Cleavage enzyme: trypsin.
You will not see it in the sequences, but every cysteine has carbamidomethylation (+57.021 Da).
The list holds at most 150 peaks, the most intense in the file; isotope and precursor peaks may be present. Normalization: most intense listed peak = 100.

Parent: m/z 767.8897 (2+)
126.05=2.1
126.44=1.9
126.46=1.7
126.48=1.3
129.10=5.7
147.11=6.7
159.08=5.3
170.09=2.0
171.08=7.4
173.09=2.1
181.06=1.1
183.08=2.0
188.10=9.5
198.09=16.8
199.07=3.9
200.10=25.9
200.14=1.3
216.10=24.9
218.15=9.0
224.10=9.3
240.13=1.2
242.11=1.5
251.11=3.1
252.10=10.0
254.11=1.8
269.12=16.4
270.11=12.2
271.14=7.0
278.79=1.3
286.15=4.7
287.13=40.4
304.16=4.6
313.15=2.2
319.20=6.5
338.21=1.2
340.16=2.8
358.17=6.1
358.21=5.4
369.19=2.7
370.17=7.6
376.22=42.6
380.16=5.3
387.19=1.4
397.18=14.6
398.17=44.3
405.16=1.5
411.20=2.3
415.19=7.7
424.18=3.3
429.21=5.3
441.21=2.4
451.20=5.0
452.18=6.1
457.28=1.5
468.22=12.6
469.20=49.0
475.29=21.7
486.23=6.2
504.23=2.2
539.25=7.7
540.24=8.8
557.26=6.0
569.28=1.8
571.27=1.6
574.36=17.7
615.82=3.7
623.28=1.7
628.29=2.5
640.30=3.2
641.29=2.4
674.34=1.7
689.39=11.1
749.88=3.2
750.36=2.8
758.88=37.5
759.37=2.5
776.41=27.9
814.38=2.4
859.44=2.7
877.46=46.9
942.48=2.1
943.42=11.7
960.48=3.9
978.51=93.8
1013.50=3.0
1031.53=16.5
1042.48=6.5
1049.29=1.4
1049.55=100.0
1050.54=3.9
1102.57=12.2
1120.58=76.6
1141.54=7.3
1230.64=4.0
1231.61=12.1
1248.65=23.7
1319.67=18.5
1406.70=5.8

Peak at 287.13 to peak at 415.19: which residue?
The two peaks differ by 128.06; this matches glutamine (Q), residue mass 128.06.

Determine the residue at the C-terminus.
It is lysine (K).

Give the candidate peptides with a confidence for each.
QSAQAATTSDVVGTAK, 99%

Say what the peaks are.
129.10 y1-H2O+ | 147.11 y1+ | 159.08 internal-SA | 173.09 internal-AT | 188.10 a2+ | 198.09 b2-H2O+ | 199.07 b2-NH3+ | 200.10 internal-AQ | 200.14 y2-H2O+ | 216.10 b2+ | 218.15 y2+ | 269.12 b3-H2O+ | 270.11 b3-NH3+ | 271.14 internal-AQA | 287.13 b3+ | 319.20 y3+ | 358.17 internal-SAQA | 358.21 y4-H2O+ | 376.22 y4+ | 397.18 b4-H2O+ | 398.17 b4-NH3+ | 405.16 internal-TTSD | 415.19 b4+ | 457.28 y5-H2O+ | 468.22 b5-H2O+ | 469.20 b5-NH3+ | 475.29 y5+ | 486.23 b5+ | 539.25 b6-H2O+ | 540.24 b6-NH3+ | 557.26 b6+ | 574.36 y6+ | 615.82 y13-H2O++ | 640.30 b7-H2O+ | 641.29 b7-NH3+ | 689.39 y7+ | 758.88 precursor-H2O++ | 759.37 b8+ | 776.41 y8+ | 859.44 y9-H2O+ | 877.46 y9+ | 943.42 b10-H2O+ | 978.51 y10+ | 1031.53 y11-H2O+ | 1042.48 b11-H2O+ | 1049.55 y11+ | 1102.57 y12-H2O+ | 1120.58 y12+ | 1141.54 b12-H2O+ | 1230.64 y13-H2O+ | 1231.61 y13-NH3+ | 1248.65 y13+ | 1319.67 y14+ | 1406.70 y15+

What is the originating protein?
Mitochondrial 2-oxoglutarate/malate carrier protein (SMACR_12602, A0A8S8ZQB5), residues 6 to 21.

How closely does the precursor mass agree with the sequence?
From the calculated m/z, 767.8890, an error of +0.9 ppm follows.

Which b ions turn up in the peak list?
b2, b3, b4, b5, b6 and b8.

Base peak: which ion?
At m/z 1049.55 the ion is y11+, which denotes the last 11 residues (ATTSDVVGTAK), charge 1+.